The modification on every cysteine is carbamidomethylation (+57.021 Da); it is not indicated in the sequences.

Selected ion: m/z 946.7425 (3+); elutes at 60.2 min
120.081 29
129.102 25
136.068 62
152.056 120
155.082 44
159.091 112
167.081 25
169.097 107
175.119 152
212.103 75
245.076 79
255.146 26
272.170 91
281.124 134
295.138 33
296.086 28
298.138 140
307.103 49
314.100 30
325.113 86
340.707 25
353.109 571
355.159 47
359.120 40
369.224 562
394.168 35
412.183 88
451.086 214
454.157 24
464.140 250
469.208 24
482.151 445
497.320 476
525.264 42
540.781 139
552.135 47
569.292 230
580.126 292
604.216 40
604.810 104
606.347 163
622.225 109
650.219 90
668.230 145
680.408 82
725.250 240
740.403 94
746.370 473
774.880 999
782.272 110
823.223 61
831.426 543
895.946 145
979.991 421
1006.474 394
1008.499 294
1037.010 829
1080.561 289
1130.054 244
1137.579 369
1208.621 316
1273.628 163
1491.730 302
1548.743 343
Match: [-17.0265]-QGS[+79.9663]DEWGGPAELGPGEAGPGWQDKPPR
Match confidence: 99%
Mods: cyclisation to pyroglutamate on the N-terminus and phosphorylation on S3
Formula: C121H173N34O44P
Backbone bonds with an ion: 17 of 26
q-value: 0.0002
Protein's organism: Homo sapiens
Observed mass: 2837.206 Da
Order not fixed by the main ion series: Q1-D4, P9-A10, P14-E16, P19-W21, Q22-D23
Marked peaks: 175.119 y1, 272.170 y2, 369.224 y3, 497.320 y4, 740.403 y6, 1080.561 y9, 540.781 y9²⁺, 1137.579 y10, 569.292 y10²⁺, 1208.621 y11, 604.810 y11²⁺, 1491.730 y14, 746.370 y14²⁺, 1548.743 y15, 774.880 y15²⁺, 831.426 y16²⁺, 895.946 y17²⁺, 979.991 y19²⁺, 1008.499 y20²⁺, 1037.010 y21²⁺, 1130.054 y22²⁺, 451.086 b4, 580.126 b5, 823.223 b7, 255.146 y2-NH3, 353.109 b4-H3PO4, 482.151 b5-H3PO4, 668.230 b6-H3PO4, 725.250 b7-H3PO4, 782.272 b8-H3PO4, 552.135 a5, 155.082 int(GP), 169.097 int(PA), 212.103 int(GGP), 245.076 int(DE), 298.138 int(PAE), 355.159 int(GPAE), 412.183 int(PGEAG), 159.091 Imm-W

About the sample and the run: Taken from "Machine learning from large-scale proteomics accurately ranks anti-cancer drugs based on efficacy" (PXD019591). The sample is from Homo sapiens. Conditions of this sample: material: cancer cell line. Proteins were proteolysed with trypsin. The mass spectrometer used for acquisition was Q Exactive Plus.